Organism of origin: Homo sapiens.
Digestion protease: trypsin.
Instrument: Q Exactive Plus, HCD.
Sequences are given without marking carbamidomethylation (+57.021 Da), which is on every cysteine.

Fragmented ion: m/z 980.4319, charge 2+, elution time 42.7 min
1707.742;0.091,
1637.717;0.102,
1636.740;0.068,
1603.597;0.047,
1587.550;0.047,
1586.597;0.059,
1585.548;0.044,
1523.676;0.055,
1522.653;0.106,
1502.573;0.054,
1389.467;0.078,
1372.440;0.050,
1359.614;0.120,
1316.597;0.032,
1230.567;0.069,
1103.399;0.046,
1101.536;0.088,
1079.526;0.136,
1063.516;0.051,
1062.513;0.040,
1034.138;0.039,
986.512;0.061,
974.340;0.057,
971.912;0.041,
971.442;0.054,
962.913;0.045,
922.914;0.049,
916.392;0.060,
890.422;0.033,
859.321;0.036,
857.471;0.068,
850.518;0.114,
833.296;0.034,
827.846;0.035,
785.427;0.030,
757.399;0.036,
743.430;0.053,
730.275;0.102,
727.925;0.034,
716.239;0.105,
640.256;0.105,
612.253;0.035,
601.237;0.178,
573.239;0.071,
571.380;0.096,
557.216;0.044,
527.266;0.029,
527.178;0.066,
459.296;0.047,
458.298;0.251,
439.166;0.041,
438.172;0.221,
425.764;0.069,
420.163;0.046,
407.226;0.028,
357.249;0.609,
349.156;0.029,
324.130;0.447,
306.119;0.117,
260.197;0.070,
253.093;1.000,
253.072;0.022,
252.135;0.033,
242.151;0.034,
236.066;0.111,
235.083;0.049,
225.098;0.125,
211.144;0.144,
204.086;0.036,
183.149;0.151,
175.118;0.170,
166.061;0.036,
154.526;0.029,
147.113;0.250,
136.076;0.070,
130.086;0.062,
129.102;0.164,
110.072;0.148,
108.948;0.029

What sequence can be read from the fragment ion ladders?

The precursor appears at m/z 980.4319 with charge 2+; its neutral mass is 1958.849 Da.

The y series goes from the C-terminus, and its starting value is water plus a proton (19.018):
y1 147.113: +128.095 = K
y2 260.197: +113.084 = L/I
y3 357.249: +97.052 = P
y4 458.298: +101.049 = T
y5 571.380: +113.082 = L/I
y7 743.430: +172.050 = a gap that could be D + G
y8 857.471: +114.041 = N
y9 986.512: +129.041 = E
y10 1101.536: +115.024 = D
y11 1230.567: +129.031 = E
y12 1359.614: +129.047 = E
y14 1636.740: +277.126 = a gap that could be N + Y
Gap from the last y ion to MH+: 323.12 = a gap, not read here

Beginning at a proton (1.007), read the b ions from the N-terminus:
b2 253.093: +252.086 = a gap that could be D + H
b3 324.130: +71.037 = A
b4 438.172: +114.042 = N
b5 601.237: +163.065 = Y
b6 730.275: +129.038 = E
b7 859.321: +129.046 = E
b8 974.340: +115.019 = D
b9 1103.399: +129.059 = E
b? 1502.573: +399.174 = a gap, not read here

Together the steps give [252.086 Da]ANYEEDEN[172.050 Da]LTPLK, with each open stretch written as its mass. L = Leu or Ile.

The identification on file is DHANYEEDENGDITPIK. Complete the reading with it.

252.086 = DH (calculated 252.086)
172.050 = GD (calculated 172.048)
The peptide's calculated mass is 1958.849 Da.

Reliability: high, 99%
Explained peaks:
110.072	imm. H
129.102	y1-H2O
130.086	y1-NH3
136.076	imm. Y
147.113	y1
183.149	int. PI-CO
211.144	int. PI
225.098	a2
235.083	b2-H2O
253.093	b2
260.197	y2
306.119	b3-H2O
324.130	b3
357.249	y3
420.163	b4-H2O
438.172	b4
458.298	y4
571.380	y5
573.239	a5
601.237	b5
730.275	b6
743.430	y7
857.471	y8
859.321	b7
922.914	y16++
971.442	parent-H2O++
971.912	parent-NH3++
974.340	b8
986.512	y9
1101.536	y10
1103.399	b9
1230.567	y11
1359.614	y12
1372.440	b12-NH3
1389.467	b12
1502.573	b13
1586.597	b14-NH3
1603.597	b14
1636.740	y14
1707.742	y15